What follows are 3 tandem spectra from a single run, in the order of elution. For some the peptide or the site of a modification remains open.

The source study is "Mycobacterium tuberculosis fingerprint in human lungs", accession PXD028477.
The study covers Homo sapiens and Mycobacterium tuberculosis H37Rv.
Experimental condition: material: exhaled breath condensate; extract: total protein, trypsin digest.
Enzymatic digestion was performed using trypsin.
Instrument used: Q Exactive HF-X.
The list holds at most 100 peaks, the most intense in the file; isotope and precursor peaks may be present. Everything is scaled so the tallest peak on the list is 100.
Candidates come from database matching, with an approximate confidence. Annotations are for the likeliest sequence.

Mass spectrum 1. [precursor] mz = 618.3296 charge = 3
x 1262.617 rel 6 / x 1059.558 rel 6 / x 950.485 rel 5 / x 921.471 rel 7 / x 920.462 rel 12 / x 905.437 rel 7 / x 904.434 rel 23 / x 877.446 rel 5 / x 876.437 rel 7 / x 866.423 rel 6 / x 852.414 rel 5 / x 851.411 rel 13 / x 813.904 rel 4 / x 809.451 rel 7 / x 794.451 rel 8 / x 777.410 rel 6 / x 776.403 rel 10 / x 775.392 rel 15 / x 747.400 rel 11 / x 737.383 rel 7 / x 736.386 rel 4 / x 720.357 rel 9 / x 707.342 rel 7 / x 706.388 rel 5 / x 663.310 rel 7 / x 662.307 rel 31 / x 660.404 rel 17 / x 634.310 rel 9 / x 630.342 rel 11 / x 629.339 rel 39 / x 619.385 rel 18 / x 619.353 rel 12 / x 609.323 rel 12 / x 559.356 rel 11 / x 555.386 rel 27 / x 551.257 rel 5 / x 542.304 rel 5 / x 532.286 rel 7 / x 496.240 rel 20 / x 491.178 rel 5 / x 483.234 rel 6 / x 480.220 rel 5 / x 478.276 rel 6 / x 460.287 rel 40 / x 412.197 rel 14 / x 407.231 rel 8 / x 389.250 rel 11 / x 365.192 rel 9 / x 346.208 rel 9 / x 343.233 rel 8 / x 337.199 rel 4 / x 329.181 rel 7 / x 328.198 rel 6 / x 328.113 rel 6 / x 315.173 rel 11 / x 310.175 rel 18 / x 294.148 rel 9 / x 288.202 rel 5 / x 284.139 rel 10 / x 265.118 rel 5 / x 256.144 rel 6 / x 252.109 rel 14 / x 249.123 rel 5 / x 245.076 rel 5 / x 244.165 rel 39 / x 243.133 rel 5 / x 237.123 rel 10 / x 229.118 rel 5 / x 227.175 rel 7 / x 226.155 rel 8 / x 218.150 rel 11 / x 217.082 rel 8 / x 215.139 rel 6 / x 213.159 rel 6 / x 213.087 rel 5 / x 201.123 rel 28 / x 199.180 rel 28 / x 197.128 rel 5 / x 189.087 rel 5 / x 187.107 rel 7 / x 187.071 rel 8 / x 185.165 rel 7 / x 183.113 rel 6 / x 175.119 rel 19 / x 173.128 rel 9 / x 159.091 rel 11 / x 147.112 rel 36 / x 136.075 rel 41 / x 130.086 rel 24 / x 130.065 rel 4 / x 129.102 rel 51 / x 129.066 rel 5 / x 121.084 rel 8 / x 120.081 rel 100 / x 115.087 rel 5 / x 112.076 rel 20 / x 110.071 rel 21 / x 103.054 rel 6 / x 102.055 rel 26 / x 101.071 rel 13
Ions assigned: y1 +K 147.11 | y2 +A 218.15 | y3 +Q 346.21 | y4 +W 532.29 | y5 +P 629.34 | y5^2+ 315.17 | y8 +GSF 920.46 | y11 +DAK(fo) 1262.62 | y15^2+ 813.90 | b2 +IL 227.18 | b5 +GGH 478.28 | b7 +LD 706.39 | y1-H2O 129.10 | y1-NH3 130.09 | y2-NH3 201.12 | y3-H2O 328.20 | y3-NH3 329.18 | b11-H2O 1059.56 | a2 199.18 | internal-GGH 252.11 | internal-LGGH 365.19 | internal-PWQ 412.20 | internal-PWQA 483.23 | imm(Q) 101.07 | imm(H) 110.07 | imm(F) 120.08 | imm(W) 159.09 | imm(F) M+1 121.08 | y5 M+1 630.34 | y8 M+1 921.47
Top hit: ILGGHLDAK(fo)GSFPWQAK
Confidence in the match: very likely, 90%
Calculated mass: 1851.9632 Da
Measured neutral mass: 1851.967 Da
Order not shown by the fragments: G3-H5, A8-K9, G10-F12

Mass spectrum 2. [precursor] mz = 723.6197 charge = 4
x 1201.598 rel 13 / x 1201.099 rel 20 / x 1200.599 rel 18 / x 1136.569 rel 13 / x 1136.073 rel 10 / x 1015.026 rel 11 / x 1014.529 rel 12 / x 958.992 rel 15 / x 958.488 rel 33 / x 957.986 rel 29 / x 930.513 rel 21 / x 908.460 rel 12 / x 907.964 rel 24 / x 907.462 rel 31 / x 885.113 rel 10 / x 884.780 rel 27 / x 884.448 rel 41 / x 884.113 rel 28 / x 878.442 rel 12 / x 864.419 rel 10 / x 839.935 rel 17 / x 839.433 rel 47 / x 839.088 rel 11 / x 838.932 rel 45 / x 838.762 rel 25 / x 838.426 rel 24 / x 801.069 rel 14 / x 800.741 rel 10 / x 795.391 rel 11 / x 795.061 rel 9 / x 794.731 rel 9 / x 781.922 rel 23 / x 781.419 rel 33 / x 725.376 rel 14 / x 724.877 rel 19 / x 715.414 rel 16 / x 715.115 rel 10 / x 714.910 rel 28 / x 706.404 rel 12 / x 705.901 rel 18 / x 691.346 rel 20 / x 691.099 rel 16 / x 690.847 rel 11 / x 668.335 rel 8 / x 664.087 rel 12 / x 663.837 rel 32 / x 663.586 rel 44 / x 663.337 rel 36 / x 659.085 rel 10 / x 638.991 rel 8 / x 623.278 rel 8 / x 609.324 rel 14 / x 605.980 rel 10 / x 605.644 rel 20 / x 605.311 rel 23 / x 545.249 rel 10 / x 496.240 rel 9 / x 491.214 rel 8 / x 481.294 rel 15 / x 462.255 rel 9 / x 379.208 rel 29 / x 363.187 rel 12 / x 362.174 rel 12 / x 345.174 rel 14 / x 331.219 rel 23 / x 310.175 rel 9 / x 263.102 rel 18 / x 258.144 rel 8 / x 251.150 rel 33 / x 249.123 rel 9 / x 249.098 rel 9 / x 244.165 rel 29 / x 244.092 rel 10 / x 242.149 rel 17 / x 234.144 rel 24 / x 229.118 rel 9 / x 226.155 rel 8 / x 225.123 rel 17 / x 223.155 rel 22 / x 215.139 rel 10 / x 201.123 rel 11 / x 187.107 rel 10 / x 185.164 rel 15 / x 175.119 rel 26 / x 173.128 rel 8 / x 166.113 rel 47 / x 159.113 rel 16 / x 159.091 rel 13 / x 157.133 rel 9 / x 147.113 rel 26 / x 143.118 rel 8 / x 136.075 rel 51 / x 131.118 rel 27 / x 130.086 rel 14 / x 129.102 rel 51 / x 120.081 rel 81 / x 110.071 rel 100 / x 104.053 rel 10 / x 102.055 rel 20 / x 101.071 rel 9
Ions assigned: y1 +R 175.12 | y2 +R 331.22 | y2^2+ 166.11 | y5^2+ +NED 345.17 | y10^2+ 668.34 | y12^2+ +II 781.42 | y13^2+ +D 838.93 | y15^2+ +TH 957.99 | y15^3+ 638.99 | y16^2+ +L 1014.53 | y18^2+ +NE 1136.07 | y19^2+ +E 1200.60 | y19^3+ 800.74 | y20^3+ +L 838.43 | y21^3+ +H 884.11 | y21^4+ 663.34 | b2 +LQ 242.15 | b3 +H 379.21 | b7 864.42 | b15^2+ 907.46 | b15^3+ 605.31 | b2-NH3 225.12 | internal-DI-CO 201.12 | internal-LT 215.14 | internal-HL-CO 223.16 | internal-DI 229.12 | internal-EN 244.09 | internal-HL 251.15 | internal-TK(fo) 258.14 | imm(Q) 101.07 | imm(E) 102.06 | imm(H) 110.07 | imm(F) 120.08 | b15^3+ M+1 605.64 | b15^3+ M+2 605.98 | y21^4+ M+1 663.59 | y21^4+ M+2 663.84 | y21^4+ M+3 664.09 | y12^2+ M+1 781.92 | y19^3+ M+1 801.07 | y20^3+ M+1 838.76 | y13^2+ M+1 839.43 | y13^2+ M+2 839.94 | y21^3+ M+1 884.45 | y21^3+ M+2 884.78 | y21^3+ M+3 885.11 | b15^2+ M+1 907.96 | b15^2+ M+2 908.46 | y15^2+ M+1 958.49 | y15^2+ M+2 958.99 | y16^2+ M+1 1015.03 | y18^2+ M+1 1136.57 | y19^2+ M+1 1201.10 | y19^2+ M+2 1201.60
Top hit: LQHLENELTHDIITK(fo)FLENEDRR
Confidence in the match: likely, 80%
Not ruled out: LQHLENELTHDIIT(fo)KFLENEDRR (long shot, 10%)
Source protein: Alpha-1-antitrypsin (SERPINA1, P01009)
Measured neutral mass: 2890.450 Da

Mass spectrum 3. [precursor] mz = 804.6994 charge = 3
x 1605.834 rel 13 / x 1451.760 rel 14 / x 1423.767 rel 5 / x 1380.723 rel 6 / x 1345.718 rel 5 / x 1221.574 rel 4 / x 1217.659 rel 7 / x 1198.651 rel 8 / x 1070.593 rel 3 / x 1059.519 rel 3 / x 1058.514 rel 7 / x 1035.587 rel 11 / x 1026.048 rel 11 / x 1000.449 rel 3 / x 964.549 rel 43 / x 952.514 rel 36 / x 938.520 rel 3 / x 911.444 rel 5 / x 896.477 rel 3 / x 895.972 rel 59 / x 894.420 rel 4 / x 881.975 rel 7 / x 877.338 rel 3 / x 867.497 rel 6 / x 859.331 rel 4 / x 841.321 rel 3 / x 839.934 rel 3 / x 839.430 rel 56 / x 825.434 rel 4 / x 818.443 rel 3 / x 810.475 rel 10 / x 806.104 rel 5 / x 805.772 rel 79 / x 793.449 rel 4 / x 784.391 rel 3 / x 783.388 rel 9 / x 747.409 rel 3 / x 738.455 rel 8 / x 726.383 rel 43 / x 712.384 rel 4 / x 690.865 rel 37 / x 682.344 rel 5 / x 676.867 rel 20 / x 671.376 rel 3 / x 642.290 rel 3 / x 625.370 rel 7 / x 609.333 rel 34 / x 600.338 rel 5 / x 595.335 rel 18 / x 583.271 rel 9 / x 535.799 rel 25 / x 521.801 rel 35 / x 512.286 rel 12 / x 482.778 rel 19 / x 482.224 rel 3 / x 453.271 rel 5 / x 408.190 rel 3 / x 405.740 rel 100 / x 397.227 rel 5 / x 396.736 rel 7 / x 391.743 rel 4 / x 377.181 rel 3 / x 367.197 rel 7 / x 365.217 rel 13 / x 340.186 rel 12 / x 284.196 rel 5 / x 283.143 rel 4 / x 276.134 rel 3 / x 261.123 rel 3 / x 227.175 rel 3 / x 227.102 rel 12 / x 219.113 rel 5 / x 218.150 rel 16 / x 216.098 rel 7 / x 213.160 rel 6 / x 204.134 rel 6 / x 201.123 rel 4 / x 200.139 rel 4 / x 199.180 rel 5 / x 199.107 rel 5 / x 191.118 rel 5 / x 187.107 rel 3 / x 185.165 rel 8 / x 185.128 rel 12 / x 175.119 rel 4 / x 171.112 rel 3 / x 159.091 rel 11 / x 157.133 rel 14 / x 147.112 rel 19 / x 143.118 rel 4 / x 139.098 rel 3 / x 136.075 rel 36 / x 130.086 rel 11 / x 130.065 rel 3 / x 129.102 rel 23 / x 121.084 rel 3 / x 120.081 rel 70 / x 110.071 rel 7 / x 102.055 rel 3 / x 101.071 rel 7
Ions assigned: y1 +K 147.11 | y2 +G 204.13 | y3 +Y 367.20 | y4 +D 482.22 | y5 +T 583.27 | y6 +V 682.34 | y7 +T 783.39 | y8 +Q 911.44 | y9 +F 1058.51 | y10 +Y 1221.57 | b2 +EP 227.10 | b7 877.34 | y1-H2O 129.10 | y1-NH3 130.09 | y2-NH3 187.11 | y8-NH3 894.42 | b7-H2O 859.33 | a1 102.06 | a2 199.11 | imm(Q) 101.07 | imm(F) 120.08 | imm(Y) 136.08 | imm(F) M+1 121.08 | y7 M+1 784.39 | y9 M+1 1059.52
Top hit: EPC(cys)VESLVSQYFQTVTDYGK
Confidence in the match: likely, 70%
Not ruled out: anything else (long shot, 30%)
Measured neutral mass: 2411.076 Da